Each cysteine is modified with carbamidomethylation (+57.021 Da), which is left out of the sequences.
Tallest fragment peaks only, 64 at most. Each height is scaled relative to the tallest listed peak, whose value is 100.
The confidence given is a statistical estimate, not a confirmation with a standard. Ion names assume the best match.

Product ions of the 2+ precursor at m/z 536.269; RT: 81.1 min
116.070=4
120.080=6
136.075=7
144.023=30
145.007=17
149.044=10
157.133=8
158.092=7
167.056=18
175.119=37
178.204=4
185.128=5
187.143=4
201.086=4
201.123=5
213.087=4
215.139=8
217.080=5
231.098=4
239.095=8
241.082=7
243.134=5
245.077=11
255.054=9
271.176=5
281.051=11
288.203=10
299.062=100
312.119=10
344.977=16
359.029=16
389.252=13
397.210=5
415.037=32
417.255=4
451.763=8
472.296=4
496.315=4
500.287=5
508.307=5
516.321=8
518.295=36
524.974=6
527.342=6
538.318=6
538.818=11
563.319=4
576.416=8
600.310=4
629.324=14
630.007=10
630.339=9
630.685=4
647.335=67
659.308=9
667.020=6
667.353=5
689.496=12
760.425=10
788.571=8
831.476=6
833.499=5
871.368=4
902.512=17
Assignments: 175.119 y(1) +R | 288.203 y(2) +L | 389.252 y(3) +T | 518.295 y(4) +E | 647.335 y(5) +E | 760.425 y(6) +L | 241.082 b(2) +[-17.0265]-QE | 312.119 b(3) +A | 158.092 y(1)-17 | 271.176 y(2)-17 | 500.287 y(4)-18 | 629.324 y(5)-18 | 213.087 a(2)
Potential peptides:
  [-17.0265]-QEALEETLR, 99%
Modified residues: cyclisation to pyroglutamate on the N-terminus; Molecular formula: C45H74N12O18; Matched intensity: 30%; Bond coverage: 7 of 8; Source protein: FERM domain-containing protein 4A (Frmd4a, Q8BIE6); Measured neutral mass: 1070.523 Da

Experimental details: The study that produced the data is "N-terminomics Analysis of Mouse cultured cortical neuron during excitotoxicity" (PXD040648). The sample was sourced from Mus musculus. Sample conditions: strain: C57BL/6; material: primary cortical neurons (embryonic, 7 days in vitro); medium: neurobasal medium with B27; extract: N-terminal peptide enrichment (TAILS); fraction: fraction 1. Proteins were proteolysed with trypsin. The fragmentation method was HCD, and the measurements were made on LTQ Orbitrap.